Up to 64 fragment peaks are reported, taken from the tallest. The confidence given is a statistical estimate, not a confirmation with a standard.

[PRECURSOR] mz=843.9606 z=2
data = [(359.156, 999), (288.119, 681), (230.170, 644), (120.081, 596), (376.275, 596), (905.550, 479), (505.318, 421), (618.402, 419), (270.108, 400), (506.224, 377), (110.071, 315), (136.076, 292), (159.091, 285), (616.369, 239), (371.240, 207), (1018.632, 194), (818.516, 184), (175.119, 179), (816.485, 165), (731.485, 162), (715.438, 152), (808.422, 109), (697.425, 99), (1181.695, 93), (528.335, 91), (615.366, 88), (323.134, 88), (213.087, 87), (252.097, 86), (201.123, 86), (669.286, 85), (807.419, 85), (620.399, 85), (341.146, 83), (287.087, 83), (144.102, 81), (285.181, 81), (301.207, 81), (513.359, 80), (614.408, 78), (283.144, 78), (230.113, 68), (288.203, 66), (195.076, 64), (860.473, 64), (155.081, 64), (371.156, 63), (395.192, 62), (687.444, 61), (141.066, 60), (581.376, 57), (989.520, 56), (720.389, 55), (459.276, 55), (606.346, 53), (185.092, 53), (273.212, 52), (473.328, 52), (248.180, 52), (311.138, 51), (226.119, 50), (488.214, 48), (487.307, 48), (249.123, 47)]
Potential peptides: {"[Acetyl]-STGAFYISSLLEK[TMT6plex]": "99%"}
Elemental formula: C75[13C]4H124N15[15N]O24 | Calculated mass: 1685.9079 Da | Precursor mass error: -0.7 ppm | Share of listed intensity explained: 65% | Protein: Cullin-associated NEDD8-dissociated protein 2 (Cand2, Q6ZQ73) | Residues: 2-14 | Species: Mus musculus | Measured neutral mass: 1685.907 Da
Peak assignments:
| m/z | ion |
|---|---|
| 120.081 | immonium F |
| 136.076 | immonium Y |
| 201.123 | IS internal |
| 213.087 | b2-H2O |
| 230.113 | TGA internal |
| 230.170 | tag ion |
| 270.108 | b3-H2O |
| 283.144 | FY-CO internal |
| 288.119 | b3 |
| 311.138 | FY internal |
| 341.146 | b4-H2O |
| 359.156 | b4 |
| 376.275 | y1 |
| 487.307 | y2-H2O |
| 488.214 | b5-H2O |
| 505.318 | y2 |
| 506.224 | b5 |
| 618.402 | y3 |
| 669.286 | b6 |
| 731.485 | y4 |
| 818.516 | y5 |
| 905.550 | y6 |
| 1018.632 | y7 |
| 1181.695 | y8 |
Looks chimeric with: [TMT6plex]-ASAFNSWFENAEEDLTDPVR, 3+, precursor 843.07. Ions: y1 175.119, y3 371.240, b3 459.276, b4 606.346, b5 720.389, b6 807.419

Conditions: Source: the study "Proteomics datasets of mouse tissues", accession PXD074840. The sample is from Mus musculus. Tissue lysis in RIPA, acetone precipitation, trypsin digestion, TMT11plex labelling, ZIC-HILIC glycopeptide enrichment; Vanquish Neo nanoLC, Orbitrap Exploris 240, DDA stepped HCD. The sample: strain: C57BL/6N; sex: male and female mixed in TMT set. enzyme=trypsin. Spectra were recorded on Orbitrap Exploris 240 using HCD fragmentation.